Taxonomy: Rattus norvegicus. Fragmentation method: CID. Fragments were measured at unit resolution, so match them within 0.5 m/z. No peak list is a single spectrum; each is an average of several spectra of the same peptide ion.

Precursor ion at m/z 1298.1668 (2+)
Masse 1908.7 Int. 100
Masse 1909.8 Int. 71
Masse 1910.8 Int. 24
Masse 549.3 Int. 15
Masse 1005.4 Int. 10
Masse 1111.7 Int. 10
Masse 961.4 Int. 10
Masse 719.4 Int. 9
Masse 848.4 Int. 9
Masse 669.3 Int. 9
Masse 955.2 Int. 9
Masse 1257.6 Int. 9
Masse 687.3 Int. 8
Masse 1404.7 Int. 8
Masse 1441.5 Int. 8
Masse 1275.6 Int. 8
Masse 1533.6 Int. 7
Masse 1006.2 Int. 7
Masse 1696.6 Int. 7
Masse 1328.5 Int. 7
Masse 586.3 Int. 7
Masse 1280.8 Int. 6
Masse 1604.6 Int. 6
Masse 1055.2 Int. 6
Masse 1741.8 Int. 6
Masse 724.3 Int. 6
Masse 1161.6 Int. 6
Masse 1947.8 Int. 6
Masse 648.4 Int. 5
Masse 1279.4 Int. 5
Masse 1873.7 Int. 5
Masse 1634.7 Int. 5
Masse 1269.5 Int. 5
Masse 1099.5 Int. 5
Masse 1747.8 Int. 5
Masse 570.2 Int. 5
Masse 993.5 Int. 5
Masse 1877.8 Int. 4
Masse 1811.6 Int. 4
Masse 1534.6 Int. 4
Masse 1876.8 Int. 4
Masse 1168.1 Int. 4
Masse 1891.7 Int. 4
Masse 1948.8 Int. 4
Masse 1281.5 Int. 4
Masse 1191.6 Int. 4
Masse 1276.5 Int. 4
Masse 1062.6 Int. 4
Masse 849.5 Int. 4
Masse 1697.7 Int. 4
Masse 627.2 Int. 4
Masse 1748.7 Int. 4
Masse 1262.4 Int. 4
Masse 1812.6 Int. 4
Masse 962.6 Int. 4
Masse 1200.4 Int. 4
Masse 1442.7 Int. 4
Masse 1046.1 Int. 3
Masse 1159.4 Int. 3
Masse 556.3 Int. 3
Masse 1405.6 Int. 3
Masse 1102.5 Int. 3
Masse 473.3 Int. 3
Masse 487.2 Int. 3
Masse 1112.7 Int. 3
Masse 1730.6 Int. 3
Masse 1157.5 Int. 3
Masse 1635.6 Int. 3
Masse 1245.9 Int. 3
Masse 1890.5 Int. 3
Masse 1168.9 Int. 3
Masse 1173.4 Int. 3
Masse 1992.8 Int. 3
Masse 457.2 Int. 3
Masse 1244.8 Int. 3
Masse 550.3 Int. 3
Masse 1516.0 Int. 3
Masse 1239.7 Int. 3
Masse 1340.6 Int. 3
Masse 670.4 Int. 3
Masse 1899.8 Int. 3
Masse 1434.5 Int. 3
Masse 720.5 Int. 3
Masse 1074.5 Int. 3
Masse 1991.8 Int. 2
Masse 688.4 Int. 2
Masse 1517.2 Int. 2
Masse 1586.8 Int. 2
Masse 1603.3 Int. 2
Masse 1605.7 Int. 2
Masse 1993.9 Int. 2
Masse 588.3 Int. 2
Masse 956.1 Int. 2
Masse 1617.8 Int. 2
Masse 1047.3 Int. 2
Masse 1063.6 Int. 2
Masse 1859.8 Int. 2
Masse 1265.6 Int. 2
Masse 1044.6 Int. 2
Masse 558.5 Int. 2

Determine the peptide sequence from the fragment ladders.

Precursor m/z 1298.1668, charge 2+, neutral mass 2594.319 Da.

Starting from water plus a proton (19.018), the y series reads from the C-terminus:
y? 549.3: +530.3 = an unresolved gap
y? 648.4: +99.1 = V
y? 719.4: +71.0 = A
y? 848.4: +129.0 = E
y? 961.4: +113.0 = L/I
y? 1074.5: +113.1 = L/I
y? 1161.6: +87.1 = S
y? 1275.6: +114.0 = N
y? 1404.7: +129.1 = E
y? 1533.6: +128.9 = E
y? 1696.6: +163.0 = Y
y? 1811.6: +115.0 = D
y? 1908.7: +97.1 = P
MH+ minus the last y ion: 686.6 = an unresolved gap

With a proton (1.007) as the starting point, the b ladder from the N-terminus reads:
b? 487.2: +486.2 = an unresolved gap
b? 586.3: +99.1 = V
b? 687.3: +101.0 = T
b? 1062.6: +375.3 = an unresolved gap
b? 1191.6: +129.0 = E
b? 1434.5: +242.9 = maybe D + K/Q, or E + N, or G + W, or R + S; order not shown
b? 1634.7: +200.2 = maybe A + E, or C + P, or L/I + S, or T + V; order not shown
b? 1747.8: +113.1 = L/I
b? 1876.8: +129.0 = E
b? 1947.8: +71.0 = A

These steps get as far as [486.2]VTPDYEENSLLEAV[530.3], leaving the gaps open. L = Leu or Ile.

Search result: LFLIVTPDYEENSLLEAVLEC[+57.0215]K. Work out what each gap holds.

486.2: LFLI, 486.321 by calculation
530.3: LEC[+57.0215]K, 530.252 by calculation
Peptide mass: 2594.319 Da (calculated).

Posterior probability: 99%
Fragment ions:
549.3: y4
648.4: y5
719.4: y6
848.4: y7
961.4: y8
1074.5: y9
1161.6: y10
1275.6: y11
1404.7: y12
1533.6: y13
1696.6: y14
1811.6: y15
1908.7: y16
955.2: y16++
1005.4: y17++
1111.7: y19++
487.2: b4
586.3: b5
687.3: b6
1062.6: b9
1191.6: b10
1434.5: b12
1634.7: b14
1747.8: b15
1876.8: b16
1947.8: b17
1257.6: y11-H2O
1891.7: y16-NH3
1991.8: y17-H2O
669.3: b6-H2O
1044.6: b9-H2O
1173.4: b10-H2O
1617.8: b14-NH3
1859.8: b16-NH3
550.3: y4 iso1
670.4: b6-H2O iso1
688.4: b6 iso1
720.5: y6 iso1
849.5: y7 iso1
962.6: y8 iso1
1063.6: b9 iso1
1276.5: y11 iso1
1405.6: y12 iso1
1534.6: y13 iso1
1635.6: b14 iso1
1697.7: y14 iso1
1748.7: b15 iso1
1812.6: y15 iso1
1877.8: b16 iso1
1909.8: y16 iso1
1948.8: b17 iso1